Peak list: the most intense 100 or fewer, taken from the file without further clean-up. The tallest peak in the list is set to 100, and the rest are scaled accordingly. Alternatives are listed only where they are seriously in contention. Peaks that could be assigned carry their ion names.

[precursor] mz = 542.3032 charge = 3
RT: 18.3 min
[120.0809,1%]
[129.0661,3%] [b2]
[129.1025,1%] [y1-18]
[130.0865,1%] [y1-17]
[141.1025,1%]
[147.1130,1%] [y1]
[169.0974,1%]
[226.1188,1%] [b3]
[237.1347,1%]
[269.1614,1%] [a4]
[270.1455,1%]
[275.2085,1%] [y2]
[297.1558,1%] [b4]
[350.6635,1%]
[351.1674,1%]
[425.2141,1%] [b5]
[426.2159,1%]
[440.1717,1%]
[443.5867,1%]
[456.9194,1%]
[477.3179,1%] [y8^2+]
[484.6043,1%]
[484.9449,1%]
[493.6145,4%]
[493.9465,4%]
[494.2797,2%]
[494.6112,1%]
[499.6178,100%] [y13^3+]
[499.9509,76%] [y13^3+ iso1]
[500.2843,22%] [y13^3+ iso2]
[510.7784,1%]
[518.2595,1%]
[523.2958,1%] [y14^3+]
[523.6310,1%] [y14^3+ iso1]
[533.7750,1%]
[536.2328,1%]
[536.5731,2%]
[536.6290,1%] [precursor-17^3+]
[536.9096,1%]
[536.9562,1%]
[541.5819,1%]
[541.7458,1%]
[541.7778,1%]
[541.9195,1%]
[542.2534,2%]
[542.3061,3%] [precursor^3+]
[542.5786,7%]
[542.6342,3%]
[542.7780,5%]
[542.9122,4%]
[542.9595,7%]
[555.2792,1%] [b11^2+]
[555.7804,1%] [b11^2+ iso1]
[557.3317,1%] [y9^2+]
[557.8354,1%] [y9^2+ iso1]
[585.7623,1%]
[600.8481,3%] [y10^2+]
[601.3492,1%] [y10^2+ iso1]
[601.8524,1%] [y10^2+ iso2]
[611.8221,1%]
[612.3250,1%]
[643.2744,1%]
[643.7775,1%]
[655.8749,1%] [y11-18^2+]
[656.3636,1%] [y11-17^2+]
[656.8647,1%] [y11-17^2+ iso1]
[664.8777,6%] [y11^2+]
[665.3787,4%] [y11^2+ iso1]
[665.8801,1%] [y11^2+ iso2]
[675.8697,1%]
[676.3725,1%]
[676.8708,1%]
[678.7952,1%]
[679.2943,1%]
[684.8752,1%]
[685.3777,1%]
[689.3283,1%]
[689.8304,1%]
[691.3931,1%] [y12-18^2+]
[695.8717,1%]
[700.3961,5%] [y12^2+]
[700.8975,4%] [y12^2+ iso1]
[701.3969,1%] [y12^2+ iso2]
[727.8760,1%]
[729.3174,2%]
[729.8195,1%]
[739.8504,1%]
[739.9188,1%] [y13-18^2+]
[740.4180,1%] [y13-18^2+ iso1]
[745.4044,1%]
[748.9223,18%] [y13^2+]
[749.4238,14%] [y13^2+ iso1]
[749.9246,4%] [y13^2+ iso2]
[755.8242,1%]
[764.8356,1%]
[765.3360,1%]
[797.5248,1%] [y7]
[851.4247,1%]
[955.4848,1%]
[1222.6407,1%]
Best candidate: GAPAQSC[Carbamidomethyl]RPALQIKK
Est. probability: 0.90
Modifications: carbamidomethylation on C7
Molecular formula: C69H121N23O20S
Calculated monoisotopic mass: 1623.8879 Da
Residues the ladder does not order: P9-L11, Q12-I13

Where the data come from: Experimental condition: run type: standard. The method of fragmentation was HCD. Sample: chemically synthesised peptides.